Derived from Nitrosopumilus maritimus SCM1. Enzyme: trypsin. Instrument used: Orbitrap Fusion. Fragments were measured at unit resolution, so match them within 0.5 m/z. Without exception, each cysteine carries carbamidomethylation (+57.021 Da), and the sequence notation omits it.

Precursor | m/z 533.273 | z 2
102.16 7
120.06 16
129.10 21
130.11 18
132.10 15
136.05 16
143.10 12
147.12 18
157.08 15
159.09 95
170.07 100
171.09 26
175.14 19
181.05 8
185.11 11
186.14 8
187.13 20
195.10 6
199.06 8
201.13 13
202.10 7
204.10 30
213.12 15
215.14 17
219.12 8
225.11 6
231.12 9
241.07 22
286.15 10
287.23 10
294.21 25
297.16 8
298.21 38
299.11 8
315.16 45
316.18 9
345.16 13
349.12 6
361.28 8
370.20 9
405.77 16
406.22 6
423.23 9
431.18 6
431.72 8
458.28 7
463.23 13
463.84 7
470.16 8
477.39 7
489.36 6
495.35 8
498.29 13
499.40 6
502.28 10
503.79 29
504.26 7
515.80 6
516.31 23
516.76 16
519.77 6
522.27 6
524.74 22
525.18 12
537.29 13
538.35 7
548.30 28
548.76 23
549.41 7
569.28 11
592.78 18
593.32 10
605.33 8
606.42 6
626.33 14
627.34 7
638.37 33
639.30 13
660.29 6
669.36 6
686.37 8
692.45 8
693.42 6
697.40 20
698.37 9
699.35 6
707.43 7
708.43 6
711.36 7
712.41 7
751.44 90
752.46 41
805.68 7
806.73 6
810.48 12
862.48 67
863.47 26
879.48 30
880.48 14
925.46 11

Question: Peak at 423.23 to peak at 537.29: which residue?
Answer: Gap: 114.06 | Match: asparagine (N) | Residue mass: 114.04

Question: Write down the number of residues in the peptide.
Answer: Number of residues: 8.

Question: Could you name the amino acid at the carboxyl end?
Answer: Lysine (K).

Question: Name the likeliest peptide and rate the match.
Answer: WQITNEFK
Confidence: near certain

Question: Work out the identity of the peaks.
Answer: y1 (147.12) | y2 (294.21) | y3 (423.23) | y4 (537.29) | y5 (638.37) | y6 (751.44) | y7 (879.48) | b2 (315.16) | y1-H2O (129.10) | y3-NH3 (406.22) | y7-NH3 (862.48) | b2-H2O (297.16) | b2-NH3 (298.21) | b5-NH3 (626.33) | a2 (287.23) | immonium F (120.06) | b5-NH3 iso1 (627.34) | y5 iso1 (639.30) | y6 iso1 (752.46) | y7-NH3 iso1 (863.47) | y7 iso1 (880.48)

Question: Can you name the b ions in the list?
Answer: b2.